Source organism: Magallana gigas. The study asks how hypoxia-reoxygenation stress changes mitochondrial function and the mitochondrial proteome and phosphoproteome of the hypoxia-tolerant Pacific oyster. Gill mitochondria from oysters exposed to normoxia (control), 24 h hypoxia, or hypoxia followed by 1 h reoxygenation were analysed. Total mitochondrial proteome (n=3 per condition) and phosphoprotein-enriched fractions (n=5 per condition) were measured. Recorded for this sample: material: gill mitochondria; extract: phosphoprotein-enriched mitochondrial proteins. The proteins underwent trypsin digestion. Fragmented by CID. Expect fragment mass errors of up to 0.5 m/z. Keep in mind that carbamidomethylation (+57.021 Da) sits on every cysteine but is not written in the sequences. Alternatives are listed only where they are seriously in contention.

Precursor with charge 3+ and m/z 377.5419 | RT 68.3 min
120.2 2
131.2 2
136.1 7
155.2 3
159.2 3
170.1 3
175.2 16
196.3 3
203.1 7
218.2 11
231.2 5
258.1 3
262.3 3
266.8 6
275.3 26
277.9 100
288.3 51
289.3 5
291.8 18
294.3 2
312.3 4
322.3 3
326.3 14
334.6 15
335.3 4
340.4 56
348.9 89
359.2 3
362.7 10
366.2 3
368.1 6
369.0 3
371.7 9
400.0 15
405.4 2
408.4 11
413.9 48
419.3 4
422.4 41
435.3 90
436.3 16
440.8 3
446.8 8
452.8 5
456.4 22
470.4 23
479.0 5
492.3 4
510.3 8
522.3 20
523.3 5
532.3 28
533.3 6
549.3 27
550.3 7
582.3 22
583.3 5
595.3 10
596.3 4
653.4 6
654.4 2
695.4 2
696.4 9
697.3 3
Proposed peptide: LHAPYNFLR 99%
PTMs: none | Elemental formula: C54H79N15O12 | Error: +0.5 ppm | Intensity explained: 52% | Bonds covered: 7 of 8 | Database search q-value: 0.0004 | Observed mass: 1129.604 Da | Residues the ladder does not order: L1-H2
Annotated peaks: 435.3 -> y3 | 348.9 -> b6++ | 288.3 -> y2 | 422.4 -> b7++ | 532.3 -> y4-NH3 | 549.3 -> y4 | 275.3 -> y4++ | 582.3 -> b5 | 291.8 -> b5++ | 175.2 -> y1 | 436.3 -> y3 M+1 | 218.2 -> y3++ | 696.4 -> b6 | 371.7 -> precursor-H2O+++ | 136.1 -> imm. Y | 550.3 -> y4 M+1 | 533.3 -> y4-NH3 M+1 | 583.3 -> b5 M+1 | 419.3 -> b4 | 322.3 -> b3 | 440.8 -> y7++ | 697.3 -> b6 M+1 | 120.2 -> imm. F | 294.3 -> a3 | 405.4 -> y6++